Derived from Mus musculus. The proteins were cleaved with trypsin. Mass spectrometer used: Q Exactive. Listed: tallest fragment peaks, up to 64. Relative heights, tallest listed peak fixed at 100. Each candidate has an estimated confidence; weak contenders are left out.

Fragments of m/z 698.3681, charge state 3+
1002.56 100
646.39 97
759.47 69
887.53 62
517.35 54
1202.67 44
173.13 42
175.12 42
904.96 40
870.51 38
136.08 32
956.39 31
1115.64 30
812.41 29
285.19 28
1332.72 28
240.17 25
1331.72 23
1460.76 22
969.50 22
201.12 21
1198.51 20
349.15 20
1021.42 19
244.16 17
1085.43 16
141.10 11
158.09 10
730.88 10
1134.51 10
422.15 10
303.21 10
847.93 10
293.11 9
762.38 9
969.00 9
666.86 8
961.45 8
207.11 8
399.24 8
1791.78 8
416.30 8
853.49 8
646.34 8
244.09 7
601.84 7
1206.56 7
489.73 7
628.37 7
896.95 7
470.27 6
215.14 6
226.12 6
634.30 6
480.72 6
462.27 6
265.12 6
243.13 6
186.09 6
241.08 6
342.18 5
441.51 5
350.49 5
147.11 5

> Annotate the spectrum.
175.12 [y(1)]; 303.21 [y(2)]; 416.30 [y(3)]; 517.35 [y(4)]; 646.39 [y(5)]; 759.47 [y(6)]; 887.53 [y(7)]; 1002.56 [y(8)]; 1115.64 [y(9)]; 1202.67 [y(10)]; 601.84 [y(10) 2+]; 1331.72 [y(11)]; 1460.76 [y(12)]; 730.88 [y(12) 2+]; 812.41 [y(13) 2+]; 847.93 [y(14) 2+]; 904.96 [y(15) 2+]; 969.00 [y(16) 2+]; 646.34 [y(16) 3+]; 285.19 [b(2)]; 399.24 [b(3)]; 470.27 [b(4)]; 762.38 [b(6)]; 489.73 [b(8) 2+]; 1206.56 [b(10)]; 158.09 [y(1)-NH3]; 628.37 [y(5)-H2O]; 870.51 [y(7)-NH3]; 480.72 [b(8)-H2O 2+]; 173.13 [int SL-CO]; 186.09 [int NA]; 201.12 [int SL]; 215.14 [int TL]; 243.13 [int LE]; 244.09 [int DQ]; 265.12 [int YE-CO]; 293.11 [int YE]; 349.15 [int NAY]; 422.15 [int YEE]; 136.08 [Y immonium]; 1332.72 [y(11) isotope]

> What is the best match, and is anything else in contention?
[Carbamidomethyl]-VKNAYEESLDQLETLKR - high, 90%